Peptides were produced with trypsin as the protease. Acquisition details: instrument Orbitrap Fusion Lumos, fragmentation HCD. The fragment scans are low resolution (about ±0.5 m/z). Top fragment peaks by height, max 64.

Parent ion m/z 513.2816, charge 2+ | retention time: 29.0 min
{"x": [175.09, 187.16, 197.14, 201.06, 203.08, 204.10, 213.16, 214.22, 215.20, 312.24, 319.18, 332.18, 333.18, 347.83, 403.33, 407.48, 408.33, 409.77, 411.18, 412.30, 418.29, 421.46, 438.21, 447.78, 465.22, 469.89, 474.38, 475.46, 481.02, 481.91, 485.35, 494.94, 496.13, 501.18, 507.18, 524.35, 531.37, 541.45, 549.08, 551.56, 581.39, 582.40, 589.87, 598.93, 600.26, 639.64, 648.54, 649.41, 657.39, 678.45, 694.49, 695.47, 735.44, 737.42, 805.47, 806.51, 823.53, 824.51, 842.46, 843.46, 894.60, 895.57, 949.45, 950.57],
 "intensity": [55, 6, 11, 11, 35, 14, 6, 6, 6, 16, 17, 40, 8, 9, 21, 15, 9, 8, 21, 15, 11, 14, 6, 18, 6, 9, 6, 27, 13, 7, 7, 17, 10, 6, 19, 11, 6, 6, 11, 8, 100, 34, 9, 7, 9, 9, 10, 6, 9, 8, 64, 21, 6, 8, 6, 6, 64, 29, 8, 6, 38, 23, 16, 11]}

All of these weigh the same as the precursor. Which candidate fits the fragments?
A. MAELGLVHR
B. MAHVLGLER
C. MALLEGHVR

Which one? A, MAELGLVHR. Matched b and y ions stand at 13 for A, 7 for B and 7 for C.

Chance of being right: 99%
Fragment ions: 312.24 [y_2]; 411.18 [y_3]; 524.35 [y_4]; 581.39 [y_5]; 694.49 [y_6]; 347.83 [y_6^2]; 823.53 [y_7]; 894.60 [y_8]; 447.78 [y_8^2]; 203.08 [b_2]; 332.18 [b_3]; 805.47 [y_7-18]; 474.38 [a_5]; 175.09 [a_2 or y_1]; 582.40 [y_5 isotope]; 695.47 [y_6 isotope]; 824.51 [y_7 isotope]; 895.57 [y_8 isotope]